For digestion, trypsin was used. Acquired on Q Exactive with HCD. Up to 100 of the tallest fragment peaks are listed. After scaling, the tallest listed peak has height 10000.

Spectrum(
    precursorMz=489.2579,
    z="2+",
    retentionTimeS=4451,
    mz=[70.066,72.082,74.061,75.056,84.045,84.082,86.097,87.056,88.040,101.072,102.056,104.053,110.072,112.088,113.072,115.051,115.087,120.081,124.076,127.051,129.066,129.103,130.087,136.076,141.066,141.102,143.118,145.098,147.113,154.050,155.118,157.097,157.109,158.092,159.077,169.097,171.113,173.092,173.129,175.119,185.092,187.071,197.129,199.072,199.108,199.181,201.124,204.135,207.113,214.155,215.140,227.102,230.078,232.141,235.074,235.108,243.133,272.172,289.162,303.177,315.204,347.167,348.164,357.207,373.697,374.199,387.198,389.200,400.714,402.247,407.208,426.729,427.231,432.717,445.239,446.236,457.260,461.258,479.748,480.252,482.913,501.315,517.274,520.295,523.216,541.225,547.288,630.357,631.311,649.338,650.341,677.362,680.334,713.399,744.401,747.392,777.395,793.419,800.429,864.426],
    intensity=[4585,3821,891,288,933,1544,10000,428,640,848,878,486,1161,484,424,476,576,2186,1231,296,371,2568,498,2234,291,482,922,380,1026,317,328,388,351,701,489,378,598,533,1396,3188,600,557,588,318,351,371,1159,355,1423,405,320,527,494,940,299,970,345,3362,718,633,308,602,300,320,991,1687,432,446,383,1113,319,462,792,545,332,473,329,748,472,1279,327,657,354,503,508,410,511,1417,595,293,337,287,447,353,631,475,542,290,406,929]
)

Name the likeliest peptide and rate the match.
  ISM[Oxidation]EVLNR [secure]

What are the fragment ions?
86.097: immonium L/I, 72.082: immonium V, 175.119: y1+, 630.357: y5+, 173.129: a2+, 480.252: p-H2O++, 201.124: b2+, 402.247: y3+, 84.045: immonium E-H2O, 864.426: y7+, 102.056: immonium E, 289.162: y2+, 158.092: y1-NH3+, 501.315: y4+, 432.717: y7++, 777.395: y6+, 104.053: immonium M, 112.088: immonium R-NH3, 389.200: y6++, 87.056: immonium N, 800.429: y7-CH4SO+, 713.399: y6-CH4SO+, 157.109: y1-H2O+, 457.260: p-CH4SO++

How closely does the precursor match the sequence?
By calculation the m/z is 489.2579, which means an error of +0.1 ppm.

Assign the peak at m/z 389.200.
m/z 389.200 is y6++: the last 6 residues (MEVLNR), charge 2+.